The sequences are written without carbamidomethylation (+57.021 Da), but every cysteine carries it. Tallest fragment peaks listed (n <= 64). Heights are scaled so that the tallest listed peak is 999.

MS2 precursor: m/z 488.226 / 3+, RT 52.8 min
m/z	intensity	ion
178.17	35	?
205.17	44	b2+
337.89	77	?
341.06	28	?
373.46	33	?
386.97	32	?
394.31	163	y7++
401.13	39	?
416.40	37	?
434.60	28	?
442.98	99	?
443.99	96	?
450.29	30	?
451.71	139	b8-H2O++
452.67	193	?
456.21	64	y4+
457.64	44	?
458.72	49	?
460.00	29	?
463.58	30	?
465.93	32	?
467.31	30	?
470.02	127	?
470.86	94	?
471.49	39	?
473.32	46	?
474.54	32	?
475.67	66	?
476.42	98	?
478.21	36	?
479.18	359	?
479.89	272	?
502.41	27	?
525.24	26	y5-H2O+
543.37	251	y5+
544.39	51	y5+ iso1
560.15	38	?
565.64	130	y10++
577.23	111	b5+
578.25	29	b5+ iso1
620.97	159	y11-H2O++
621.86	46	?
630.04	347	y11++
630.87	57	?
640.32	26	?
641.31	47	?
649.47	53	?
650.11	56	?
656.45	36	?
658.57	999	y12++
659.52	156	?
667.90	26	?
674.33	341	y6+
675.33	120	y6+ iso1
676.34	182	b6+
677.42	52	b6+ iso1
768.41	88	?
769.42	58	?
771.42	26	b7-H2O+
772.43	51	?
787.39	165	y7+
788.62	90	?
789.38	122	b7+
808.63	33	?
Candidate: FGENEVIMSDHGK
Estimated confidence: 99%
Calculated mass: 1461.6558 Da; Explained intensity: 54%; Bonds covered: 8 of 12; From protein: Transcriptional activator/repressor GIS1 (GIS1, Q03833); Taxon: Saccharomyces cerevisiae; Neutral mass: 1461.656 Da; Residues whose order the peaks leave open: N4-E5, D10-K13

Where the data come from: Taxonomy: Saccharomyces cerevisiae. The sample: material: mother cells; treatment: alpha-factor synchronization; time: one cell cycle after G1 release; fraction: fraction 4. Proteolysis: trypsin. The instrument used was LTQ Orbitrap. The fragment scans are low resolution (about ±0.5 m/z).